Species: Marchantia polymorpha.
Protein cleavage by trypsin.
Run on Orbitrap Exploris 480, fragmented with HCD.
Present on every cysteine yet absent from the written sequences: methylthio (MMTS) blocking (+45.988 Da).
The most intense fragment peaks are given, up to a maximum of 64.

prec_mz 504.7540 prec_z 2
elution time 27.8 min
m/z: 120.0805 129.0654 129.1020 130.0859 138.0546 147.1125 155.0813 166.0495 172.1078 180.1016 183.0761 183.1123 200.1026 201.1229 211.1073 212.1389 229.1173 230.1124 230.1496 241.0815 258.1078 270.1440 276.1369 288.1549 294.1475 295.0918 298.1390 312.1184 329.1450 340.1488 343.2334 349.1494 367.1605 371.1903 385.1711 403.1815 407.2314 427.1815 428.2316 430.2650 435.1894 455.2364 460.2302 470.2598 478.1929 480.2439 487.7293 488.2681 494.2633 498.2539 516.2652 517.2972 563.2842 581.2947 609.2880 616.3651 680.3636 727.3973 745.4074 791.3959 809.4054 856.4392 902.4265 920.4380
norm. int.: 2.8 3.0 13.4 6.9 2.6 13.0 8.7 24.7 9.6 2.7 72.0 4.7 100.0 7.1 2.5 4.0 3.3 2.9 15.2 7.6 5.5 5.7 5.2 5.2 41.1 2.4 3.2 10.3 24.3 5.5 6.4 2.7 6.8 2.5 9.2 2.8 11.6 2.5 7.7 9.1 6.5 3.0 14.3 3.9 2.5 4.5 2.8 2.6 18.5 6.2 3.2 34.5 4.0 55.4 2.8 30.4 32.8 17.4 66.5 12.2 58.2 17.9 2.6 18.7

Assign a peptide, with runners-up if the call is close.
1. AQEVSSLM[Oxidation]K (99%)

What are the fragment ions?
129.1020 (y1-H2O); 130.0859 (y1-NH3); 147.1125 (y1); 172.1078 (a2); 183.0761 (b2-NH3); 183.1123 (int SL-H2O); 200.1026 (b2); 201.1229 (int SL); 211.1073 (int EV-H2O); 229.1173 (int EV); 230.1124 (int QE-CO); 230.1496 (y2-CH4SO); 258.1078 (int QE); 270.1440 (int SSL-H2O); 276.1369 (y2-H2O); 288.1549 (int SSL); 294.1475 (y2); 312.1184 (b3-NH3); 329.1450 (b3); 343.2334 (y3-CH4SO); 403.1815 (int EVSS); 407.2314 (y3); 430.2650 (y4-CH4SO); 435.1894 (int SSLM[Oxidation]); 460.2302 (y8-H2O^2); 494.2633 (y4); 517.2972 (y5-CH4SO); 563.2842 (y5-H2O); 581.2947 (y5); 616.3651 (y6-CH4SO); 680.3636 (y6); 745.4074 (y7-CH4SO); 791.3959 (y7-H2O); 809.4054 (y7); 920.4380 (y8-NH3)